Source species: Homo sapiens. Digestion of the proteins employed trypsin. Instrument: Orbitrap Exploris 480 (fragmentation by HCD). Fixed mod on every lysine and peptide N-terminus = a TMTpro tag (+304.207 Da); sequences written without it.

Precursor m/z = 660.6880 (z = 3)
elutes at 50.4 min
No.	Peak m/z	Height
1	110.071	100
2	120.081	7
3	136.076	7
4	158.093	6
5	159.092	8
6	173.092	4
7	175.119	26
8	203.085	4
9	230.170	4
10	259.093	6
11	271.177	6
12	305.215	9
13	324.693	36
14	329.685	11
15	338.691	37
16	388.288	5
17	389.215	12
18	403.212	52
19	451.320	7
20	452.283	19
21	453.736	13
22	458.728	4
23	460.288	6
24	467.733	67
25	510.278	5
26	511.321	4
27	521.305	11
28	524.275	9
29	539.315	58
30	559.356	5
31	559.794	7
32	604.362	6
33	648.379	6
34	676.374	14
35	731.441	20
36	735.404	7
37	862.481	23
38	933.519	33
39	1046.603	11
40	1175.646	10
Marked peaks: {"y1 +R": 175.119, "y4 +TAL": 460.288, "y5 +V": 559.356, "y7 +AT": 731.441, "y8 +M": 862.481, "y9 +A": 933.519, "y10 +I": 1046.603, "y11 +E": 1175.646, "b1 +F": 452.283, "b2 +S": 539.315, "b3 +H": 676.374, "b3 2+": 338.691, "b4 2+ +E": 403.212, "b5 2+ +E": 467.733, "b6 2+ +I": 524.275, "b7 2+ +A": 559.794, "y1-NH3": 158.093, "y2-NH3": 271.177, "b2-H2O": 521.305, "b3-H2O 2+": 329.685, "b5-H2O 2+": 458.728, "a2": 511.321, "a3": 648.379, "AT internal": 173.092, "AM internal": 203.085, "EE internal": 259.093, "Imm-H": 110.071, "Imm-F": 120.081, "cleaved tag": 305.215}
Plausible peptides:
  FSHEEIAMATVTALR - almost certain
PTMs: only the fixed ones | Chemical formula: C81[13C]7H143N21[15N]2O26S | Share of listed intensity explained: 84% | Bonds covered: 11 of 14 | Protein match: Fructose-bisphosphate aldolase A (ALDOA, P04075) | Measured neutral mass: 1979.042 Da | Stretches of unproven order: A9-T10, T12-L14